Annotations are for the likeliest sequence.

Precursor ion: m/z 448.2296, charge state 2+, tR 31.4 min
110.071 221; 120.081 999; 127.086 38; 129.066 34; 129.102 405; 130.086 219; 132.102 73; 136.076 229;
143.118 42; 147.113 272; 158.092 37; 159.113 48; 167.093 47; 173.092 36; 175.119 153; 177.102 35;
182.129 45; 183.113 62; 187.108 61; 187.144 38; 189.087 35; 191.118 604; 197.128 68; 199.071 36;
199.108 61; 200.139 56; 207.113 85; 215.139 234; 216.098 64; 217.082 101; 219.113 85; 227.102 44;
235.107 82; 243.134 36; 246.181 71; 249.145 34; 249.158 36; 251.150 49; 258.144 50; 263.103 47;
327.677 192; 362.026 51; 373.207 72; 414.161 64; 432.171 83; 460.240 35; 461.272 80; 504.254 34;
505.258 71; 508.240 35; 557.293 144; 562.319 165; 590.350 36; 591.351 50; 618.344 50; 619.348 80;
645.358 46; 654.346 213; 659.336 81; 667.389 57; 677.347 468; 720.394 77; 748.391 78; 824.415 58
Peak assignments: y1 +K = 147.113, y2 +V = 246.181, y4 +SQ = 461.272, y5 +T = 562.319, y6 +D = 677.347, y7 +F = 824.415, b2 +AF = 219.113, y1-18 = 129.102, y1-17 = 130.086, y6-18 = 659.336, a2 = 191.118, internal-TS = 189.087, internal-DT-18 = 199.071, internal-SQ = 216.098, internal-DT = 217.082, internal-FD-28 = 235.107, internal-FD = 263.103, internal-DTSQ = 432.171, Imm-F = 120.081
Call: AFDTSQVK
How sure: 99%
Theoretical neutral mass: 894.4447 Da
Error: -0.1 ppm
Share of listed intensity explained: 54%
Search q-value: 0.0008
Order taken from the database: S5-Q6

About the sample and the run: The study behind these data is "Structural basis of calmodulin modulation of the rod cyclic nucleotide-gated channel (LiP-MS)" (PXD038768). Source organism: Bos taurus. Limited proteolysis coupled to mass spectrometry (LiP-MS) was used to map structural changes in the rod cyclic nucleotide-gated channel when it binds calmodulin, directly in native bovine rod outer segment membranes. Membrane suspensions were incubated with increasing amounts of calmodulin (0-3 ug) and briefly digested with proteinase K (LiP), or mock-treated with water as trypsin-only controls, in quadruplicates. Experimental condition: material: rod outer segment membranes. Proteins were proteolysed with trypsin. The fragmentation method was HCD, and the measurements were made on Orbitrap Exploris 480.